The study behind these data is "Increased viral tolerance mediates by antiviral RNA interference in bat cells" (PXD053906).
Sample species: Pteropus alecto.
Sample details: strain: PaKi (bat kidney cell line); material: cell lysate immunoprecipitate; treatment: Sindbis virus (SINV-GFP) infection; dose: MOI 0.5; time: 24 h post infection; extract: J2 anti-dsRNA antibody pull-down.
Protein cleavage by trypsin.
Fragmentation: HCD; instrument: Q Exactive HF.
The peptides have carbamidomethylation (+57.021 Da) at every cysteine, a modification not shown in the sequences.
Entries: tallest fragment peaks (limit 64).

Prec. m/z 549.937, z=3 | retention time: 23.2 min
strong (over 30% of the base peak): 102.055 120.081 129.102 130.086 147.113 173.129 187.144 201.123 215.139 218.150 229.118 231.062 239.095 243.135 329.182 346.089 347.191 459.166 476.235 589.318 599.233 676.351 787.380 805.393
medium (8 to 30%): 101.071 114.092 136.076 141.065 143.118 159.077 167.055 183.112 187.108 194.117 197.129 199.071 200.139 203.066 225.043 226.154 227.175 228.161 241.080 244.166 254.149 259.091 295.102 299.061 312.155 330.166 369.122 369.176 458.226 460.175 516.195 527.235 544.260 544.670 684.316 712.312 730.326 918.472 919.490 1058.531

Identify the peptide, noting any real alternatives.
IDDDLGTIESLEEAK
Confidence: secure

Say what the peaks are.
Imm-E 102.055 | y1-H2O 129.102 | y1-NH3 130.086 | internal GT-H2O 141.065 | y1 147.113 | internal GT 159.077 | internal TI-CO 187.144 | internal TI-H2O 197.129 | y2-H2O 200.139 | a2 201.123 | internal DD-CO 203.066 | internal TI 215.139 | y2 218.150 | b2 229.118 | internal DD 231.062 | internal EE-H2O 241.080 | internal IE 243.135 | internal EE 259.091 | y3-H2O 329.182 | y3-NH3 330.166 | internal DDD 346.089 | y3 347.191 | y4-H2O 458.226 | y4 476.235 | parent-NH3+++ 544.260 | y5 589.318 | y6 676.351 | b7-H2O 712.312 | b7 730.326 | y7-H2O 787.380 | y7 805.393 | y8 918.472 | y10-H2O 1058.531

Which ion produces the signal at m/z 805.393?
The ion at m/z 805.393 is y7, corresponding to the last 7 residues (ESLEEAK), charge 1+.

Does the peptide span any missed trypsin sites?
Missed cleavages: none.

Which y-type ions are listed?
y1, y2, y3, y4, y5, y6, y7 and y8.

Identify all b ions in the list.
b2 and b7.